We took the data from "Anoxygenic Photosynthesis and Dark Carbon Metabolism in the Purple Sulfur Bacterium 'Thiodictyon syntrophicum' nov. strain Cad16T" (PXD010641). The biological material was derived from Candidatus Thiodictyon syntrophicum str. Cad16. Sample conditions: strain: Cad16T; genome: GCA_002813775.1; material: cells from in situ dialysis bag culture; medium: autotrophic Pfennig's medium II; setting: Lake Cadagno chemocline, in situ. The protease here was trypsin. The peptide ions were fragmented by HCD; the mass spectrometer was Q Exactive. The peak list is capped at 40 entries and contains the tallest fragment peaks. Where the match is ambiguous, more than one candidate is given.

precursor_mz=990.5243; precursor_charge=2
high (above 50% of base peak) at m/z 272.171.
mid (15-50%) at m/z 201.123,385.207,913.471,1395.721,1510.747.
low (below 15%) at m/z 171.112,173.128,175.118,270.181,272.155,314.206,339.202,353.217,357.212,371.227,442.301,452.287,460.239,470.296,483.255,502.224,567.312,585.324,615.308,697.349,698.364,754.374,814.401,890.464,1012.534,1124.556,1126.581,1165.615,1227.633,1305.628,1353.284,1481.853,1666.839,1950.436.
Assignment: TVIGVDPATNVVAQIDDPR, probability 99%
Modifications: none | Calculated monoisotopic mass: 1979.0324 Da | Mass error: +0.8 ppm | Matched intensity: 92% | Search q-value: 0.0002 | Protein: SAM-dependent methyltransferase (THSYN_28785, A0A2K8UG15) | Residues: 131-149 | Protein's organism: Candidatus Thiodictyon | Neutral mass: 1979.034 Da | Residues whose order the peaks leave open: T1-V2, P7-A8, A13-Q14
Ions assigned: 171.112: IG internal | 173.128: a2 | 175.118: y1 | 201.123: b2 | 270.181: VIG internal | 272.171: y2 | 314.206: b3 | 353.217: b4-H2O | 371.227: b4 | 385.207: IGVD internal | 442.301: a5 | 452.287: b5-H2O | 470.296: b5 | 483.255: PATNV internal | 502.224: y4 | 567.312: b6-H2O | 585.324: b6 | 615.308: y5 | 698.364: y13²⁺ | 814.401: y7 | 890.464: y17²⁺ | 913.471: y8 | 1012.534: y9 | 1126.581: y10 | 1227.633: y11 | 1395.721: y13 | 1510.747: y14 | 1666.839: y16